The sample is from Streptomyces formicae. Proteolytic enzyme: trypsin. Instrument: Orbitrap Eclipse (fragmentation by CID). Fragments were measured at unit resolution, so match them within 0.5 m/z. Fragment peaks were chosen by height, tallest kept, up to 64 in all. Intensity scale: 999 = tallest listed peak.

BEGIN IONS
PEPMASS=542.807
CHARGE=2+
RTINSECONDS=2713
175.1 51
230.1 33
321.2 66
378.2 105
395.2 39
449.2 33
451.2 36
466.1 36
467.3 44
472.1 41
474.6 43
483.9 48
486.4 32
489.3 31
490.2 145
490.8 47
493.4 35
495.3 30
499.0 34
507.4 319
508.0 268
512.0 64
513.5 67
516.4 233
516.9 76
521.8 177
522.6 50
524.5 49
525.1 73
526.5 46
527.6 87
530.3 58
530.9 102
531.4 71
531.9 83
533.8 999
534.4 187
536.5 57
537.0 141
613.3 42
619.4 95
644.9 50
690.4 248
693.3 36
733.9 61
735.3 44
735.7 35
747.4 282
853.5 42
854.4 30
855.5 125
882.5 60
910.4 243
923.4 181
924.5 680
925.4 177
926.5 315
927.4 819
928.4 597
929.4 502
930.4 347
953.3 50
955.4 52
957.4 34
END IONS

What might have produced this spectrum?
(+304.21)-SNLAGYR
Probability correct: 0.99
Alternative assignments: nothing close

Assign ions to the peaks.
* 175.1 = y(1)
* 321.2 = y(2)-NH3
* 378.2 = y(3)-NH3
* 395.2 = y(3)
* 449.2 = y(4)-NH3
* 466.1 = y(4)
* 489.3 = b(2)-NH3
* 533.8 = precursor-H2O 2+
* 619.4 = b(3)
* 690.4 = b(4)
* 693.3 = y(6)
* 747.4 = b(5)
* 882.5 = a(6)
* 910.4 = b(6)